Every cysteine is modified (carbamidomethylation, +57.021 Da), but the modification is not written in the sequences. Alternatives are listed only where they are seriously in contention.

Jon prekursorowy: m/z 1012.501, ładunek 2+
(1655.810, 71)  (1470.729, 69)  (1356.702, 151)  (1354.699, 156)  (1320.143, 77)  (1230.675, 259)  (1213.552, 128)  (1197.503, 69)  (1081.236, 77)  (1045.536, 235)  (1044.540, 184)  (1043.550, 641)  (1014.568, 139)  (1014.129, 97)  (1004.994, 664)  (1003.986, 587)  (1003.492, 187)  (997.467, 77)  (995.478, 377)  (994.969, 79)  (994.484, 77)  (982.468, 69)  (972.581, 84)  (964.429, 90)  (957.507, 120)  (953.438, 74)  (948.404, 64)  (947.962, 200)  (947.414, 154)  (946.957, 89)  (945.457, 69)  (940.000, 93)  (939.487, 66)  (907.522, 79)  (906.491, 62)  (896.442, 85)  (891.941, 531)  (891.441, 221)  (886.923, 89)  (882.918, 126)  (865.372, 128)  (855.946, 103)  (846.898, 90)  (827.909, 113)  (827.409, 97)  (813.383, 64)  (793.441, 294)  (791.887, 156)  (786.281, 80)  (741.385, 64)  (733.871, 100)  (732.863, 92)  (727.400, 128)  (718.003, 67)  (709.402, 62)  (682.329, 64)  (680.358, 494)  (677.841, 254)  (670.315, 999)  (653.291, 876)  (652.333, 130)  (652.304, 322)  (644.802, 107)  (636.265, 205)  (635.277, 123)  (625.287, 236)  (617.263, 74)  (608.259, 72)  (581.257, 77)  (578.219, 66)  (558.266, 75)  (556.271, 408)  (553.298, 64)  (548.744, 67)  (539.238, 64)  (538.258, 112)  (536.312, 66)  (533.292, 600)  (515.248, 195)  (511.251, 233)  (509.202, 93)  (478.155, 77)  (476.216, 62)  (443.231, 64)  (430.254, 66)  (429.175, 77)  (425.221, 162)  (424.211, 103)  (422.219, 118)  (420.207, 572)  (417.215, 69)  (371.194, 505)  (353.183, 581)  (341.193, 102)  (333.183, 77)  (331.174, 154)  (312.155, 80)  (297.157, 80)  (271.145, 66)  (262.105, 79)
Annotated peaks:
y3 +ADK 333.183
y4 +S 420.207
y5 +L 533.292
y6 +F 680.358
y7 +L 793.441
y9 +SY 1043.550
y12 +PDV 1354.699
y12 2+ 677.841
y14 2+ +NN 791.887
y15 2+ +A 827.409
y16 2+ +Q 891.441
y17 2+ +L 947.962
b3 +ELQ 371.194
b5 +AN 556.271
b6 +N 670.315
y8-NH3 939.487
y16-NH3 2+ 882.918
b3-H2O 353.183
b4-H2O 424.211
b5-H2O 538.258
b5-NH3 539.238
b6-H2O 652.304
b6-NH3 653.291
b8-NH3 865.372
b9-NH3 964.429
b11-H2O 1213.552
parent-H2O 2+ 1003.492
parent-NH3 2+ 1003.986
int. PDV 312.155
int. SYLF 511.251
y15 2+ iso1 827.909
Matches:
1) ELQANNPDVSYLFLSADK (confidence 65%)
2) ELQANNPDVSYLFISADK (confidence 30%)

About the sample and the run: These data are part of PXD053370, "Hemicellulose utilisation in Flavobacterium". organism=Flavobacterium sp. F52. Conditions of this sample: strain: DSM2064 (UW101); material: whole cells; medium: minimal A medium with xyloglucan. For digestion, trypsin was used. Run on Orbitrap Fusion.